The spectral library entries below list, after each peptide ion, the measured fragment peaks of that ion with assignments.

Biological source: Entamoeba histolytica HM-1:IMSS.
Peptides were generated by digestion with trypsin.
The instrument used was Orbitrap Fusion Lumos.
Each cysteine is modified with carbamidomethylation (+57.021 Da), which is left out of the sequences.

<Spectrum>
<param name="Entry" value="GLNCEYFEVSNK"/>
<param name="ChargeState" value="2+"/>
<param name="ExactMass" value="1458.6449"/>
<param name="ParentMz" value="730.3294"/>
<mz>171.113 174.160 175.119 184.072 215.139 226.119 228.135 243.134 244.130 244.213 246.127 261.156 262.086 275.081 277.119 285.156 290.080 300.203 302.183 311.140 313.151 331.162 348.188 387.098 404.124 440.181 447.257 453.145 567.186 576.299 723.366 886.431 997.470 998.454 1015.472 1175.502 1185.489 1216.523 1272.516 1289.546</mz>
<intensity>420 98 97 96 86 125 84 84 87 646 126 305 86 394 156 275 170 332 161 91 83 82 999 101 219 211 559 157 84 492 865 897 144 80 657 453 109 84 90 260</intensity>
<label>"b2" "" "" "" "" "" "LN internal" "" "y2-NH3" "" "" "y2" "CE-CO internal" "NC internal" "FE internal" "b3" "CE internal" "" "" "YF internal" "" "y3-NH3" "y3" "" "NCE internal" "EYF internal" "y4" "CEY internal" "NCEY internal" "y5" "y6" "y7" "y8-H2O" "y8-NH3" "y8" "y9" "" "" "y10-NH3" "y10"</label>
</Spectrum>
Conf.: very strong, 99%